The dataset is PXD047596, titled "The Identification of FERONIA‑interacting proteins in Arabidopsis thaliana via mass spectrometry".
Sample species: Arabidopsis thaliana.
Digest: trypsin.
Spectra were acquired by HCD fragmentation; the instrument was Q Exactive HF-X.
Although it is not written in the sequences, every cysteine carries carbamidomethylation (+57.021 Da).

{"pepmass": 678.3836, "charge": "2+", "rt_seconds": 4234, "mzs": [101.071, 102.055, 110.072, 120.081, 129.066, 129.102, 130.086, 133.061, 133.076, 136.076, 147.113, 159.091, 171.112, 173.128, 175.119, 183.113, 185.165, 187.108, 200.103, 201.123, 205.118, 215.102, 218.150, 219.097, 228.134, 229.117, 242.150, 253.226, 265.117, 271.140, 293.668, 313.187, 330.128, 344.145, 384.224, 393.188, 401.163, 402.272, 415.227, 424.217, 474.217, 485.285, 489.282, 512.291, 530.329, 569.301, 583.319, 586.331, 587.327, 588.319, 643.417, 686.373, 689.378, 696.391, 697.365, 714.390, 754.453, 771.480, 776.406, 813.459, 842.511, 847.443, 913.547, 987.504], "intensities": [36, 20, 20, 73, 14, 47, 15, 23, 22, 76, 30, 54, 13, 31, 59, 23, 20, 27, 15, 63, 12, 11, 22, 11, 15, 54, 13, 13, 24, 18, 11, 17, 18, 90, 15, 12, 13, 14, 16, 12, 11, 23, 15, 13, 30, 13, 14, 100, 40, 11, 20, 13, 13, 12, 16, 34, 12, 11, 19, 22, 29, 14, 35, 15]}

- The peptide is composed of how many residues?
  The peptide is 14 residues long.

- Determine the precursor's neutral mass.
  1354.753 Da, i.e. (m/z − 1.00728) × 2.

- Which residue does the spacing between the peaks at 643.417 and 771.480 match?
  Taking the difference yields 128.063, in agreement with glutamine (Q), residue mass 128.059.

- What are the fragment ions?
  101.071 is imm Q, 129.102 is y1-H2O, 130.086 is y1-NH3, 147.113 is y1, 200.103 is int. GAA, 201.123 is a2, 218.150 is y2, 229.117 is b2, 242.150 is int. VAA, 271.140 is int. AAQ, 313.187 is int. AQI, 330.128 is int. DDV, 344.145 is b3, 384.224 is int. AAQI, 402.272 is y4, 530.329 is y6, 643.417 is y7, 754.453 is y8-NH3, 771.480 is y8, 842.511 is y9, 913.547 is y10

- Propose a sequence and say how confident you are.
  LDDVAAQIGAAIAK, probability 0.90

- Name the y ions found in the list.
  y1, y2, y4, y6, y7, y8, y9 and y10.